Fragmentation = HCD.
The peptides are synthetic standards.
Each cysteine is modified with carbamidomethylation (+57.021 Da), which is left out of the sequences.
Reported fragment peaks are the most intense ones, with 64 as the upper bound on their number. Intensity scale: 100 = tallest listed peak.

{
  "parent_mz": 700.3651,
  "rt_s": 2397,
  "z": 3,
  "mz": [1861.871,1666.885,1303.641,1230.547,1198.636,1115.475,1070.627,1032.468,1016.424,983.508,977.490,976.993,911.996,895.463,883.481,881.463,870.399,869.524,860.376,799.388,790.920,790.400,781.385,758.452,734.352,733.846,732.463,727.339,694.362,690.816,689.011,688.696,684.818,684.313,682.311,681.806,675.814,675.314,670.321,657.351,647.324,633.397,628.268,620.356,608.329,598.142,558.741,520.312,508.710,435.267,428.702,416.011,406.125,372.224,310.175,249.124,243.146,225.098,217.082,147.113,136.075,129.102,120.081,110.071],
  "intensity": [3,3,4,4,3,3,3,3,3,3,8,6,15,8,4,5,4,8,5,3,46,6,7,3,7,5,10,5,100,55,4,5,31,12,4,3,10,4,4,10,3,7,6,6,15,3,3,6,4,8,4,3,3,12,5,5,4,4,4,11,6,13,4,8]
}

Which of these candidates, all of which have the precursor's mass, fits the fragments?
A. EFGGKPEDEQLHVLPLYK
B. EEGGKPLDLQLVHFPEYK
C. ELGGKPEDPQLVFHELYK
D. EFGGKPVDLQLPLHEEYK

A fits best.

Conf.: 0.99
Labelled peaks: Imm-H 110.071, Imm-F 120.081, y1-18 129.102, Imm-Y 136.075, y1 147.113, int. GGK 243.146, a2 249.124, y2 310.175, y7(2+) 435.267, y4 520.312, y16(3+) 608.329, y10(2+) 620.356, y5 633.397, y17(3+) 657.351, b12-18(2+) 675.314, b12-17(2+) 675.814, b12(2+) 684.313, precursor-18(3+) 694.362, b7-18 727.339, y6 732.463, b13(2+) 733.846, b13(2+) iso1 734.352, b14-18(2+) 781.385, b14(2+) 790.400, y13(2+) 790.920, b8 860.376, y7 869.524, y15(2+) 883.481, b16(2+) 895.463, y16(2+) 911.996, b17(2+) 976.993, b17(2+) iso1 977.490, b11 1230.547